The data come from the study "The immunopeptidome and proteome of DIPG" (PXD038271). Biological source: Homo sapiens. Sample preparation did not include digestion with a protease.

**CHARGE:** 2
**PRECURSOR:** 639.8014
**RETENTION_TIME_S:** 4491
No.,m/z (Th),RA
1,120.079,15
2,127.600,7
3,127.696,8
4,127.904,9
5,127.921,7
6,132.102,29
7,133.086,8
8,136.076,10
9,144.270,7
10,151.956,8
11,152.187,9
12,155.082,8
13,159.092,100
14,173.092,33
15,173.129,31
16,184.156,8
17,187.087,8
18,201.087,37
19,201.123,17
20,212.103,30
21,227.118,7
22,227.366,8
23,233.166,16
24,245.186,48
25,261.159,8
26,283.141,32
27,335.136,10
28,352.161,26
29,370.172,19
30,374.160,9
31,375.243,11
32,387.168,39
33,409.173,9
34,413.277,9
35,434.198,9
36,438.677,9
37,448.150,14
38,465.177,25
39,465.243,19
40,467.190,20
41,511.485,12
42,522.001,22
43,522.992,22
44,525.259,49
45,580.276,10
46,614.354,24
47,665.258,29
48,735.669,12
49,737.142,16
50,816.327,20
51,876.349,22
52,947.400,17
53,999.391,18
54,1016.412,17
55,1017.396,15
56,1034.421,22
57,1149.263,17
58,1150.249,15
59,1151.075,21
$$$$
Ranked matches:
- AEWYDPNASLL (confidence 99%)
Mods: none
Elemental formula: C59H83N13O19
Intensity explained: 46%
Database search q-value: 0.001
Order taken from the database: A1-E2, Y4-D5, P6-N7
Peak annotations: y1 (132.102) | y2 (245.186) | y6 (614.354) | b2 (201.087) | b3 (387.168) | b5 (665.258) | b7 (876.349) | b8 (947.400) | b9 (1034.421) | b9-H2O (1016.412) | b9-NH3 (1017.396) | a2 (173.092) | internal PNA (283.141) | internal PNAS (370.172) | internal WYD (465.177) | Imm-Y (136.076) | Imm-W (159.092)